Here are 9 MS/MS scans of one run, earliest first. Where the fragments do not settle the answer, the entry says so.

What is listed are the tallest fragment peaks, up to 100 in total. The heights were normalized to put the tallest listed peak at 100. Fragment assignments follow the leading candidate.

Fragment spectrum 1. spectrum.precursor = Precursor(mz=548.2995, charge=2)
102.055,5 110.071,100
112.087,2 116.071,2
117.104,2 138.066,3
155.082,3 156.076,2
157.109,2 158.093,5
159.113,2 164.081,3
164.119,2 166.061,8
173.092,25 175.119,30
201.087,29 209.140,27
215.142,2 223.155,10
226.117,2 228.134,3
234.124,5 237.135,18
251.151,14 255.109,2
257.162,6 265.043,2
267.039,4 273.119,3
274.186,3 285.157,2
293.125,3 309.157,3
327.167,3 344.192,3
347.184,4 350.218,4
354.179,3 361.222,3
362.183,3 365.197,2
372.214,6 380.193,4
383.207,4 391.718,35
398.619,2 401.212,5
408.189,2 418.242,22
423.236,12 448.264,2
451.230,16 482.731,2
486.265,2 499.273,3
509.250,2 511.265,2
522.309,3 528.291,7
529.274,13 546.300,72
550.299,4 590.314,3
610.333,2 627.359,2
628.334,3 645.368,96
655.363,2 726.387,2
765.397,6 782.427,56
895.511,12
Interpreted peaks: 175.119: y1 +R | 274.186: y2 +V | 361.222: y3 +S | 418.242: y4 +G | 546.300: y5 +Q | 645.368: y6 +V | 782.427: y7 +H | 391.718: y7++ | 895.511: y8 +I | 448.264: y8++ | 201.087: b2 +AE | 451.230: b4 +IH | 550.299: b5 +V | 157.109: y1-H2O | 158.093: y1-NH3 | 257.162: y2-NH3 | 344.192: y3-NH3 | 401.212: y4-NH3 | 528.291: y5-H2O | 529.274: y5-NH3 | 627.359: y6-H2O | 765.397: y7-NH3 | 383.207: y7-NH3++ | 173.092: a2 | 423.236: a4 | 209.140: int HV-CO | 223.155: int IH-CO | 228.134: int VQ | 237.135: int HV | 251.151: int IH | 255.109: int QGS-H2O | 273.119: int QGS | 285.157: int VQG | 350.218: int IHV | 362.183: int EIH-H2O | 380.193: int EIH | 102.055: immonium E | 110.071: immonium H | 112.087: immonium R-NH3
Peptide candidates:
- AEIHVQGSVR | almost certain, 99%
Monoisotopic mass: 1094.5833 Da
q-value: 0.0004

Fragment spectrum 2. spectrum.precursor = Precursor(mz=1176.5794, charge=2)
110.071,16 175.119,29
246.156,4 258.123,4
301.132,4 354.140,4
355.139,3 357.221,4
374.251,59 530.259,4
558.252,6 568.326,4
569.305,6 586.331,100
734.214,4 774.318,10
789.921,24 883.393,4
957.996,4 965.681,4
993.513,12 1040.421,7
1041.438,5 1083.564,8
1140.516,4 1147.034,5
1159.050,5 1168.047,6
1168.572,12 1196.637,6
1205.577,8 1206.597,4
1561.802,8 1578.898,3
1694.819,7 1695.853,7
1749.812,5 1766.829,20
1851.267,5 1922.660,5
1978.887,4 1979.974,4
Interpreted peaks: 175.119: y1 +R | 246.156: y2 +A | 374.251: y3 +K | 586.331: y5 +PD | 789.921: y14++ | 258.123: b2 +WA | 774.318: b6 | 1040.421: b8 +HE | 1766.829: b15 | 1978.887: b17 +PD | 357.221: y3-NH3 | 568.326: y5-H2O | 569.305: y5-NH3 | 1083.564: y10-NH3 | 1196.637: y11-NH3 | 1561.802: y14-NH3 | 1749.812: b15-NH3 | 301.132: int YH | 354.140: int HTD | 110.071: immonium H
Peptide candidates:
- WAYHTDHEVIVGSRDPDKAR | highly likely, 90%
Monoisotopic mass: 2351.1407 Da
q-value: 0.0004
Protein match: NADPH-dependent F420 reductase (npdG, A0A558GCE4)

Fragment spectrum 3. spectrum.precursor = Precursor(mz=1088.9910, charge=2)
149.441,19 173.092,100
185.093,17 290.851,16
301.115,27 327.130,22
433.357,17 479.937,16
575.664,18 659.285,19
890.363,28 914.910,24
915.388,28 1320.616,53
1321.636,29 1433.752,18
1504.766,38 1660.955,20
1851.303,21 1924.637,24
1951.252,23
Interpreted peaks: 173.092: y2 +PG | 1320.616: y13 | 1504.766: y15 +AL | 301.115: b4
Peptide candidates:
- AGGDADADALSAFRGPQTESSPG | about even, 60%

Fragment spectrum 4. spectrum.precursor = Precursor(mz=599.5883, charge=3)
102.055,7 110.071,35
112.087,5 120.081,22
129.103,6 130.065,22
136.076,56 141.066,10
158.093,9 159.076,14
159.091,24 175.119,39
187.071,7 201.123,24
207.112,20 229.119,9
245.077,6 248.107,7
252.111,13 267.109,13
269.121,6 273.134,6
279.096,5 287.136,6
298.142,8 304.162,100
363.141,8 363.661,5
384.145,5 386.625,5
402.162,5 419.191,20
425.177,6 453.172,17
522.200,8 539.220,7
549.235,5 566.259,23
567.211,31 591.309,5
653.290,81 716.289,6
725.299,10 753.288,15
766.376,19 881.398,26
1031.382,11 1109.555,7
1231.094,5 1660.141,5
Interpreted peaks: 175.119: y1 +R | 304.162: y2 +E | 419.191: y3 +D | 566.259: y4 +F | 653.290: y5 +S | 766.376: y6 +L | 881.398: y7 +D | 187.071: b2 +GE | 453.172: b4 +EH | 567.211: b5 +N | 753.288: b6 +W | 1031.382: b8 +YD | 158.093: y1-NH3 | 287.136: y2-NH3 | 402.162: y3-NH3 | 549.235: y4-NH3 | 159.076: a2 | 425.177: a4 | 539.220: a5 | 725.299: a6 | 201.123: int LS | 229.119: int DL | 245.077: int DE | 252.111: int HN | 267.109: int EH | 279.096: int YD | 102.055: immonium E | 110.071: immonium H | 112.087: immonium R-NH3 | 120.081: immonium F | 136.076: immonium Y | 159.091: immonium W
Peptide candidates:
- GEEHNWYDLSFDER | almost certain, 99%
Monoisotopic mass: 1795.7438 Da
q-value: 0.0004

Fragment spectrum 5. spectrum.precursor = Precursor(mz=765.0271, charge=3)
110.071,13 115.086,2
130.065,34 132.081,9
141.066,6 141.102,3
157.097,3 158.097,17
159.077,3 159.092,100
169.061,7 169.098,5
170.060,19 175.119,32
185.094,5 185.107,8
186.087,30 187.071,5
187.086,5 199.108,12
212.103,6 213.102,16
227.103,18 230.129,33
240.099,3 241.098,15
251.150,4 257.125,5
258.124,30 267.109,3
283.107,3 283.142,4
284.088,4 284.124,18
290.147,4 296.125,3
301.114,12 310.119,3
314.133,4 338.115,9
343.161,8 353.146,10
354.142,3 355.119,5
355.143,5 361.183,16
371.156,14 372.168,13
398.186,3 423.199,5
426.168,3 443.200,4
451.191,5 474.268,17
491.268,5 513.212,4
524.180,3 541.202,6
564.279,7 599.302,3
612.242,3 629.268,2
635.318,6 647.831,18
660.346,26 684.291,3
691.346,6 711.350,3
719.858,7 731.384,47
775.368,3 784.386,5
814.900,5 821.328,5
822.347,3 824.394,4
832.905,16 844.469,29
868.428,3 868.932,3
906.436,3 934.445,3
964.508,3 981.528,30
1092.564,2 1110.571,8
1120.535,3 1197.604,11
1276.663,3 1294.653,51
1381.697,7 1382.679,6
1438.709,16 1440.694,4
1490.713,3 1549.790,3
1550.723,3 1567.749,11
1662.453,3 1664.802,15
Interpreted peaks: 175.119: y1 +R | 290.147: y2 +D | 361.183: y3 +A | 474.268: y4 +L | 660.346: y5 +W | 731.384: y6 +A | 844.469: y7 +L | 981.528: y8 +H | 491.268: y8++ | 1110.571: y9 +E | 1197.604: y10 +S | 599.302: y10++ | 1294.653: y11 +P | 647.831: y11++ | 1381.697: y12 +S | 691.346: y12++ | 1438.709: y13 +G | 719.858: y13++ | 1567.749: y14 +E | 784.386: y14++ | 1664.802: y15 +P | 832.905: y15++ | 868.428: y16++ +A | 258.124: b2 +WA | 372.168: b3 +N | 443.200: b4 +A | 629.268: b6 +DA | 964.508: y8-NH3 | 1092.564: y9-H2O | 711.350: y13-NH3++ | 1550.723: y14-NH3 | 775.368: y14-H2O++ | 824.394: y15-NH3++ | 355.143: b3-NH3 | 541.202: b5-NH3 | 612.242: b6-NH3 | 230.129: a2 | 141.102: int AP-CO | 159.077: int AD-CO | 169.098: int AP | 186.087: int AN | 187.071: int AD | 199.108: int PE-CO | 227.103: int PE | 251.150: int HL | 257.125: int ANA | 267.109: int EH | 284.124: int DAP | 296.125: int PSE-H2O | 301.114: int NAD | 314.133: int PSE | 354.142: int SEH | 371.156: int PEGS | 451.191: int PSEH | 564.279: int PSEHL | 635.318: int PSEHLA | 110.071: immonium H | 159.092: immonium W | 868.932: y16++ isotope
Peptide candidates:
- WANADAPEGSPSEHLAWLADR | almost certain, 99%
Monoisotopic mass: 2292.0560 Da
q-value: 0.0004
Protein match: Plant-type L-asparaginase (JK351_04110, A0A8T5BZ86)

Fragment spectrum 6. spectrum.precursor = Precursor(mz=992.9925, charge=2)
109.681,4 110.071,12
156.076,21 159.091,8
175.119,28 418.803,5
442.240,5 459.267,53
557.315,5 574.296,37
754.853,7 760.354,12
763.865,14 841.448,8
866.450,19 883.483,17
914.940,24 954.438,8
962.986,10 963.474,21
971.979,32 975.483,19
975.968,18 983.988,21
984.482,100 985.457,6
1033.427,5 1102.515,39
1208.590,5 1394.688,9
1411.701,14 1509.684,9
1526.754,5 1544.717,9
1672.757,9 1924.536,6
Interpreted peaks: 175.119: y1 +R | 459.267: y5 | 574.296: y6 +D | 760.354: y8 +AD | 1102.515: y12 | 1672.757: y18 | 914.940: y19++ +R | 883.483: b8 | 1411.701: b14 | 763.865: b15++ +D | 442.240: y5-NH3 | 866.450: b8-NH3 | 1208.590: b12-NH3 | 1394.688: b14-NH3 | 1509.684: b15-NH3 | 754.853: b15-H2O++ | 983.988: precursor-H2O++ | 984.482: precursor-NH3++
Peptide candidates:
- RRAEAAIDAAAEADDAAAAR | highly likely, 90%
Monoisotopic mass: 1983.9722 Da
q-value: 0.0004

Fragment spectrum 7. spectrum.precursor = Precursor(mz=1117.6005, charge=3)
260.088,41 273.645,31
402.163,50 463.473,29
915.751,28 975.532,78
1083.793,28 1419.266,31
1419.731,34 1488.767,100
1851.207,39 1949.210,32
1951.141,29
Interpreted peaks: 975.532: y9 | 1488.767: y14 | 260.088: b3 +SGD | 402.163: b5 +AA
Peptide candidates:
- SGDAAIVTVRPQKPLSIEPSSEIPELGSFAVR | about even, 60%

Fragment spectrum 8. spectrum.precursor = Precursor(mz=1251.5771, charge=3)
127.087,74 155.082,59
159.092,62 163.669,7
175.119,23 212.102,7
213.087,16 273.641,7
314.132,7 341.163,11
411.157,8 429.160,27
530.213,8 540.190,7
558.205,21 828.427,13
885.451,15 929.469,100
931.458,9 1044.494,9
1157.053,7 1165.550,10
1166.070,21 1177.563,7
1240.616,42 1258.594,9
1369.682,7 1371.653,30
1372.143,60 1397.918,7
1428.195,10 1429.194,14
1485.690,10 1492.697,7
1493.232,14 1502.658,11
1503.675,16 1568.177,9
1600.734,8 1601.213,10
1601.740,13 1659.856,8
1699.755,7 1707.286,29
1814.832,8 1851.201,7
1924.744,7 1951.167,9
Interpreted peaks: 175.119: y1 +R | 828.427: y7 | 929.469: y8 +T | 1044.494: y9 +D | 1240.616: y11 +PV | 1369.682: y12 +E | 1165.550: y19++ | 1258.594: y21++ +AD | 1371.653: y23++ +PE | 1428.195: y24++ +L | 1492.697: y25++ +E | 1600.734: y27++ +TD | 155.082: b2 +GP | 341.163: b3 +W | 1814.832: y15-H2O | 1157.053: y19-NH3++ | 1502.658: b26-H2O++ | 127.087: a2 | 212.102: int PN | 213.087: int PD | 429.160: int PDTD | 558.205: int PDTDE | 159.092: immonium W
Peptide candidates:
- GPWPDTDELPEADRPFPNWYEPVDTPNEIAER | highly likely, 90%
Monoisotopic mass: 3751.7067 Da
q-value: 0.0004

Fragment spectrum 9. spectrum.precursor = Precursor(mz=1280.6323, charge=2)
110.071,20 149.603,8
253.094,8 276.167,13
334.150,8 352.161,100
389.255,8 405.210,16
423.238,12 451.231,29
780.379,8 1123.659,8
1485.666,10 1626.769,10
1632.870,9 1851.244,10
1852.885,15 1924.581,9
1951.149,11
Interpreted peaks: 276.167: y2 +TR | 405.210: y3 +E | 780.379: y6 +FLD | 1626.769: y14 | 1852.885: y16 +PE | 352.161: b3 +VDH | 451.231: b4 +V | 334.150: b3-H2O | 423.238: a4 | 253.094: int DH | 110.071: immonium H
Peptide candidates:
- VDHVVGTPEALSAFEEVFLDETR | highly likely, 90%
Monoisotopic mass: 2559.2493 Da
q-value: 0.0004

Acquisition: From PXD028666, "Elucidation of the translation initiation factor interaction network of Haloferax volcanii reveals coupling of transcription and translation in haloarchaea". Sample source (organism): Haloferax volcanii. The proteins underwent trypsin digestion. Fragment spectra were generated by HCD and measured on LTQ Orbitrap Velos.